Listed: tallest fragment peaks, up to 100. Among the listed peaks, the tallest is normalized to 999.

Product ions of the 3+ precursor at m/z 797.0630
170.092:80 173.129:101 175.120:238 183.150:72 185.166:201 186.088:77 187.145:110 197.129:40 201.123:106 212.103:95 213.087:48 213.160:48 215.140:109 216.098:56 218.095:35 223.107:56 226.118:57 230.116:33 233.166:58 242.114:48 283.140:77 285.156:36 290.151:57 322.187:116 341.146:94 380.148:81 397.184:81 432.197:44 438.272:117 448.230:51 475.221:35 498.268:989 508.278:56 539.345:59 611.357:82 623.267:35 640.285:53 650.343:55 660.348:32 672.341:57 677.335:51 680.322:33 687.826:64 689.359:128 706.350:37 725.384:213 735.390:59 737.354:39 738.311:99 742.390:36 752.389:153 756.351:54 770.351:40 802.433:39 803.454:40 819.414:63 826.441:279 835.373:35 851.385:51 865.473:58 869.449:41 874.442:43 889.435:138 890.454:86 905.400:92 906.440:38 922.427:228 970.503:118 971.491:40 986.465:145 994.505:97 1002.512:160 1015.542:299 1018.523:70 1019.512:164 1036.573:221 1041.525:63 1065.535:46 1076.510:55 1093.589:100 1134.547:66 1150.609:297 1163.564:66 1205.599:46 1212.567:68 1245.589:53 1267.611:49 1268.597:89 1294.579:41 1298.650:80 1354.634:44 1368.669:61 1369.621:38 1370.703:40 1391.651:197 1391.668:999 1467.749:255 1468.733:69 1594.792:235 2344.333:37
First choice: NPANPEDIAPGYGGPLTNIPPER - confident
Theoretical neutral mass: 2388.1710 Da; Share of listed intensity explained: 35%; Cleavages seen: 17 of 22; Source protein: Myozenin-2b isoform X1 (myoz2b, A0AC58HES0); Species: Danio rerio; Order not shown by the fragments: N1-P2, P5-E6, P15-L16, P20-E22
Annotated peaks:
175.120,y1
498.268,y4
611.357,y5
725.384,y6
826.441,y7
1036.573,y9
1093.589,y10
1150.609,y11
1370.703,y13
1467.749,y14
212.103,b2
283.140,b3
397.184,b4
623.267,b6
738.311,b7
851.385,b8
922.427,b9
1076.510,b11
677.335,y13-NH3++
905.400,b9-NH3
226.118,int(APG)
341.146,int(NPE)

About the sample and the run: Species sampled: Danio rerio. The study asks how Notch signaling affects bone regeneration after mandibular injury in zebrafish, using pharmacological Notch inhibition and conditional transgenic Notch stimulation. Proteomics of the regenerating mandible tissue was used to examine how Notch shapes the metabolic landscape of the callus. Sample conditions: material: regenerating mandible tissue. Peptides were produced with trypsin as the protease. Which instrument? Q Exactive HF. Peaks come from MaxQuant's processed lists, in which most multiply charged fragments are given as 1+.